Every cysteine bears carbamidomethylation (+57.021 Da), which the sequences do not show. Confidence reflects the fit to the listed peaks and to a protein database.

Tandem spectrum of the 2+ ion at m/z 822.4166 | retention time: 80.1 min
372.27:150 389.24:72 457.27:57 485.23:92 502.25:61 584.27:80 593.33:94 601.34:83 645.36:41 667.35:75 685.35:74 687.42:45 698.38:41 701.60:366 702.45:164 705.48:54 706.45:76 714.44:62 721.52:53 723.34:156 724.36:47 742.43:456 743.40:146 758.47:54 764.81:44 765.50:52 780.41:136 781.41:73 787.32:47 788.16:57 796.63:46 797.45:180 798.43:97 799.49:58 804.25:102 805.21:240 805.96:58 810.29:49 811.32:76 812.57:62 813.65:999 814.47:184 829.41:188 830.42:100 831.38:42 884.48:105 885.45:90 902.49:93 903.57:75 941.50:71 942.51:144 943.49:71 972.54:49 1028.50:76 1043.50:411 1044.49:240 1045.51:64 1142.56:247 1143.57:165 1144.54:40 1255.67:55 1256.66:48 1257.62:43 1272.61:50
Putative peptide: QEMIVTLSPGTDPQK (0.99)
PTMs: none; Formula: C70H118N18O25S; Calculated mass: 1642.8236 Da; Share of listed intensity explained: 57%; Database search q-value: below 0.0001
Marked peaks:
372.27  y3+
389.24  b3+
485.23  b4-NH3+
502.25  b4+
584.27  b5-NH3+
601.34  b5+
645.36  y6+
685.35  b6-NH3+
742.43  y7+
743.40  y7+ 13C
758.47  y14++
797.45  b7-H2O+
811.32  y8-H2O+
813.65  prec-H2O++
829.41  y8+
830.42  y8+ 13C
884.48  b8-H2O+
902.49  b8+
942.51  y9+
943.49  y9+ 13C
1043.50  y10+
1044.49  y10+ 13C
1142.56  y11+
1143.57  y11+ 13C
1272.61  b12+

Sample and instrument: Origin (species): Magallana gigas. The sample: material: gill mitochondria; extract: phosphoprotein-enriched mitochondrial proteins. Protease used: trypsin. Fragmented using CID. Fragment masses are of low resolution, good to about 0.5 m/z.